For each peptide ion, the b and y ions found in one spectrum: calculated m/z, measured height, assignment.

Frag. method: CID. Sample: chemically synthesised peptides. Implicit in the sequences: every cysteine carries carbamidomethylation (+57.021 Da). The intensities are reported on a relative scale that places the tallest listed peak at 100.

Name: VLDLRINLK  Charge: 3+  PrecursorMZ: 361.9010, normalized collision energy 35
213.160: I = 10 (b2)
328.187: I = 10 (b3)
378.758: I = 45 (y6 2+)
436.272: I = 100 (y7 2+)
492.814: I = 44 (y8 2+)

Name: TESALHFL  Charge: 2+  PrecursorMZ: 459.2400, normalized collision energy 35
231.098: I = 43 (b2)
279.170: I = 5 (y2)
300.679: I = 1 (y5 2+)
318.130: I = 5 (b3)
344.195: I = 3 (y6 2+)
389.167: I = 2 (b4)
393.693: I = 6 (b7 2+)
416.229: I = 6 (y3)
502.251: I = 2 (b5)
529.313: I = 7 (y4)
600.350: I = 7 (y5)
639.310: I = 5 (b6)
687.382: I = 100 (y6)
786.378: I = 2 (b7)

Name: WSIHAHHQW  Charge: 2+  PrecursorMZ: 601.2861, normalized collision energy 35
205.097: I = 2 (y1)
274.119: I = 3 (b2)
298.153: I = 1 (b5 2+)
333.156: I = 8 (y2)
366.682: I = 2 (b6 2+)
408.188: I = 8 (y6 2+)
435.212: I = 12 (b7 2+)
464.730: I = 14 (y7 2+)
470.215: I = 21 (y3)
499.241: I = 100 (b8 2+)
508.246: I = 32 (y8 2+)
524.262: I = 10 (b4)
595.299: I = 3 (b5)
607.274: I = 3 (y4)
678.311: I = 18 (y5)
732.358: I = 17 (b6)
815.370: I = 22 (y6)
869.417: I = 31 (b7)
928.454: I = 5 (y7)
997.475: I = 3 (b8)
1015.486: I = 3 (y8)

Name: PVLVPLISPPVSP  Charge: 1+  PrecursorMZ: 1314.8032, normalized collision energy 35
409.281: I = 6 (b4)
506.334: I = 2 (b5)
583.309: I = 100 (y6)
619.418: I = 7 (b6)
696.393: I = 5 (y7)
732.502: I = 54 (b7)
809.477: I = 1 (y8)
819.534: I = 4 (b8)
906.529: I = 40 (y9)
916.587: I = 3 (b9)
1005.598: I = 3 (y10)
1013.639: I = 1 (b10)
1112.708: I = 44 (b11)

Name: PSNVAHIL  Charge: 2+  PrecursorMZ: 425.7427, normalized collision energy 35
132.102: I = 1 (y1)
185.092: I = 11 (b2)
245.186: I = 17 (y2)
299.135: I = 7 (b3)
303.653: I = 88 (b6 2+)
360.195: I = 100 (b7 2+)
382.245: I = 15 (y3)
398.203: I = 15 (b4)
453.282: I = 22 (y4)
469.241: I = 9 (b5)
552.350: I = 8 (y5)
606.299: I = 70 (b6)
666.393: I = 30 (y6)
719.383: I = 5 (b7)
753.425: I = 20 (y7)

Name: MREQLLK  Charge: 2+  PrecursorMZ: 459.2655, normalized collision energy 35
147.113: I = 13 (y1)
260.197: I = 9 (y2)
273.129: I = 1 (b4 2+)
288.149: I = 3 (b2)
315.695: I = 6 (y5 2+)
329.671: I = 4 (b5 2+)
373.281: I = 3 (y3)
386.213: I = 1 (b6 2+)
393.745: I = 2 (y6 2+)
417.191: I = 7 (b3)
501.340: I = 5 (y4)
545.250: I = 10 (b4)
630.382: I = 13 (y5)
658.334: I = 56 (b5)
771.418: I = 100 (b6)

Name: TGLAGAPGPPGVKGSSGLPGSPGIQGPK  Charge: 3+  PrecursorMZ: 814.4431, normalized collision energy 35
469.259: I = 8 (y10 2+)
471.256: I = 7 (b6)
696.404: I = 5 (y7)
733.902: I = 2 (y16 2+)
752.910: I = 12 (b18 2+)
783.436: I = 2 (y8)
840.457: I = 2 (y9)
873.463: I = 1 (b21 2+)
908.999: I = 5 (y20 2+)
937.510: I = 33 (y10)
975.526: I = 2 (b12)
986.037: I = 100 (y22 2+)
1021.555: I = 4 (y23 2+)
1050.594: I = 12 (y11)
1085.584: I = 3 (y25 2+)
1504.812: I = 2 (b18)

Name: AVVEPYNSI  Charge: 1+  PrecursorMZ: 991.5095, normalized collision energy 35
333.177: I = 1 (y3)
399.224: I = 1 (b4)
496.277: I = 2 (b5)
593.293: I = 100 (y5)
659.340: I = 7 (b6)
722.336: I = 18 (y6)
773.383: I = 14 (b7)
821.404: I = 10 (y7)
860.415: I = 25 (b8)

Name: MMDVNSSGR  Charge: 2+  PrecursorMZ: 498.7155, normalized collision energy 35
232.140: I = 3 (y2)
263.088: I = 21 (b2)
319.172: I = 6 (y3)
378.115: I = 16 (b3)
406.204: I = 14 (y4)
433.195: I = 6 (y8 2+)
477.184: I = 17 (b4)
520.247: I = 42 (y5)
591.227: I = 5 (b5)
619.316: I = 16 (y6)
678.259: I = 2 (b6)
734.343: I = 100 (y7)
765.291: I = 1 (b7)
865.383: I = 16 (y8)

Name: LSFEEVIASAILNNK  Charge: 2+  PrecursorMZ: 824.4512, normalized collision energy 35
261.156: I = 6 (y2)
348.192: I = 1 (b3)
375.199: I = 22 (y3)
415.740: I = 4 (y8 2+)
472.282: I = 6 (y9 2+)
477.234: I = 10 (b4)
488.283: I = 39 (y4)
586.338: I = 1 (y11 2+)
601.367: I = 39 (y5)
606.277: I = 12 (b5)
650.859: I = 3 (y12 2+)
672.404: I = 42 (y6)
705.345: I = 51 (b6)
724.393: I = 24 (y13 2+)
759.436: I = 100 (y7)
767.909: I = 31 (y14 2+)
818.429: I = 1 (b7)
830.473: I = 18 (y8)
889.467: I = 25 (b8)
943.557: I = 97 (y9)
976.499: I = 6 (b9)
1042.625: I = 43 (y10)
1047.536: I = 27 (b10)
1160.620: I = 37 (b11)
1171.668: I = 34 (y11)
1273.704: I = 33 (b12)
1300.711: I = 19 (y12)
1387.747: I = 10 (b13)
1447.779: I = 4 (y13)
1501.790: I = 12 (b14)
1534.811: I = 1 (y14)

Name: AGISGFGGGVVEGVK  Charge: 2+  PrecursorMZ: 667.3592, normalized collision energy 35
242.150: I = 3 (b3)
303.203: I = 9 (y3)
329.182: I = 8 (b4)
386.203: I = 7 (b5)
432.245: I = 17 (y4)
474.761: I = 3 (y10 2+)
531.314: I = 16 (y5)
533.272: I = 27 (b6)
546.788: I = 27 (y12 2+)
590.293: I = 6 (b7)
603.330: I = 14 (y13 2+)
630.382: I = 5 (y6)
631.841: I = 3 (y14 2+)
647.315: I = 4 (b8)
687.404: I = 15 (y7)
704.336: I = 1 (b9)
744.425: I = 32 (y8)
801.446: I = 100 (y9)
803.405: I = 11 (b10)
902.473: I = 11 (b11)
948.515: I = 35 (y10)
1005.536: I = 46 (y11)
1031.516: I = 11 (b12)
1088.537: I = 2 (b13)
1092.568: I = 32 (y12)
1187.605: I = 20 (b14)

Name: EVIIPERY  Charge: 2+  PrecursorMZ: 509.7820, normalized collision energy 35
182.081: I = 3 (y1)
282.642: I = 1 (y4 2+)
342.202: I = 33 (b3)
395.727: I = 11 (y6 2+)
419.245: I = 5 (b7 2+)
455.286: I = 47 (b4)
467.225: I = 1 (y3)
564.278: I = 100 (y4)
677.362: I = 25 (y5)
790.446: I = 2 (y6)
837.483: I = 2 (b7)

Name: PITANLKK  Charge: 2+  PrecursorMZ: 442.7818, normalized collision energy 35
147.113: I = 4 (y1)
211.144: I = 18 (b2)
275.208: I = 2 (y2)
312.192: I = 4 (b3)
337.713: I = 2 (y6 2+)
369.729: I = 2 (b7 2+)
383.229: I = 2 (b4)
388.292: I = 2 (y3)
394.255: I = 4 (y7 2+)
497.272: I = 2 (b5)
502.335: I = 4 (y4)
573.372: I = 9 (y5)
610.356: I = 6 (b6)
674.420: I = 100 (y6)
738.451: I = 11 (b7)
787.504: I = 9 (y7)